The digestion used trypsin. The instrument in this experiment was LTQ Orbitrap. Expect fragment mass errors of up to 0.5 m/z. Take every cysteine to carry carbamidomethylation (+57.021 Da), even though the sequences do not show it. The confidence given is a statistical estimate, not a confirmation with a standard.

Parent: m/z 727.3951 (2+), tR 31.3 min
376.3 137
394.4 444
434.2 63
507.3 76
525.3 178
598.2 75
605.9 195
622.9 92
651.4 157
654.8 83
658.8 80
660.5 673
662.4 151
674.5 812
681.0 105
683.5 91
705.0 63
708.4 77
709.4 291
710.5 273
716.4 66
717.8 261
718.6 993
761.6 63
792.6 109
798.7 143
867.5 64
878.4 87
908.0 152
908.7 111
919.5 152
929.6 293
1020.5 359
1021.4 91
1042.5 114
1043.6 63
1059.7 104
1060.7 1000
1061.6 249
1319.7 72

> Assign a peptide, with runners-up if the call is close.
K(+6)GEITGTVHMPSGK(+6) 0.99

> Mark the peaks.
376.3 y4-H2O
394.4 y4
434.2 b4
525.3 y5
622.9 b12^2 or y12-H2O^2
651.4 b13^2 or y13-H2O^2
660.5 y13^2
662.4 y6
718.6 prec-H2O^2
761.6 y7
792.6 b8
919.5 y9
929.6 b9
1020.5 y10
1021.4 y10 isotope
1060.7 b10
1061.6 b10 isotope
1319.7 y13

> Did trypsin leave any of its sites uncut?
No.

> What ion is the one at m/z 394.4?
The m/z 394.4 peak is y4, meaning the last 4 residues (PSGK), charge 1+.

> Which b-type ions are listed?
b4, b8, b9 and b10.

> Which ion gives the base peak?
m/z 1060.7, ion b10, the first 10 residues (KGEITGTVHM), charge 1+.